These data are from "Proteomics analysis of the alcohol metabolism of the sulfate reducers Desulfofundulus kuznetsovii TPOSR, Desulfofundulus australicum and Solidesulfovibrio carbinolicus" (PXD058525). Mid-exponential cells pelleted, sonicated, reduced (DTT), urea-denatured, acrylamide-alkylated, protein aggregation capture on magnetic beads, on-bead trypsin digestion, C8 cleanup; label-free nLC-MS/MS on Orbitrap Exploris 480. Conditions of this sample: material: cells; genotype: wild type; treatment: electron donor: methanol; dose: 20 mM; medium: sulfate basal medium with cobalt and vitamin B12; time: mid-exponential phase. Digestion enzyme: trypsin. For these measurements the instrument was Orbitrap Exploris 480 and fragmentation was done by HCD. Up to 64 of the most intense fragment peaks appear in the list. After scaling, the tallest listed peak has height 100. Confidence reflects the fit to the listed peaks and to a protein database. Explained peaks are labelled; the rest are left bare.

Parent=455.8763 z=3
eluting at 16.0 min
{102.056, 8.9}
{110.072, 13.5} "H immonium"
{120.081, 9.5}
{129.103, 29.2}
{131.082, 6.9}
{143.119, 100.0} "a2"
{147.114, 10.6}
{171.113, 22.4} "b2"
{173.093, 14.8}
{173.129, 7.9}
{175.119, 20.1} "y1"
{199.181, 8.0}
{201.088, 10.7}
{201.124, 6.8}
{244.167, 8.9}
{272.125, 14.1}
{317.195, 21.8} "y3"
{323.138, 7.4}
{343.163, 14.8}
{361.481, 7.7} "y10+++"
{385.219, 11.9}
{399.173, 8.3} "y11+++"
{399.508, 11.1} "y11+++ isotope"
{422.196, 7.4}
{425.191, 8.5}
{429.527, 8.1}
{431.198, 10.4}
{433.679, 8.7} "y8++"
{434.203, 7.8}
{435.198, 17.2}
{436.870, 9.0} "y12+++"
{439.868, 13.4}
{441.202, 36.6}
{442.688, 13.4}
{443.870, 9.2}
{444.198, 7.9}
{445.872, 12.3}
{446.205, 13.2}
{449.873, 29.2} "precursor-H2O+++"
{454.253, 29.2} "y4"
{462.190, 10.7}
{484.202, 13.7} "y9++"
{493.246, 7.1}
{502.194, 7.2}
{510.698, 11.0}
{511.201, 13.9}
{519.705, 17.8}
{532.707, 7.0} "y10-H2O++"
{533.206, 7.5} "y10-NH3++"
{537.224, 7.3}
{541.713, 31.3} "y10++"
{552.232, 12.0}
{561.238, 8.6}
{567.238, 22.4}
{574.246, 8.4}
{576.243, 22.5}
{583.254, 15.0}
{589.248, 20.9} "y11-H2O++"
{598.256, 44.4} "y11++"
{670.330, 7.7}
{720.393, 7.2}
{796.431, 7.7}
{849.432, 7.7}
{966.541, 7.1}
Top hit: GLLDTSASEHAAR plus a calcium ion in place of two protons (+37.947 Da), site not determined
How sure: fairly high
From protein: ATP synthase gamma chain (atpG, A0A4P6HS73); Measured neutral mass: 1364.607 Da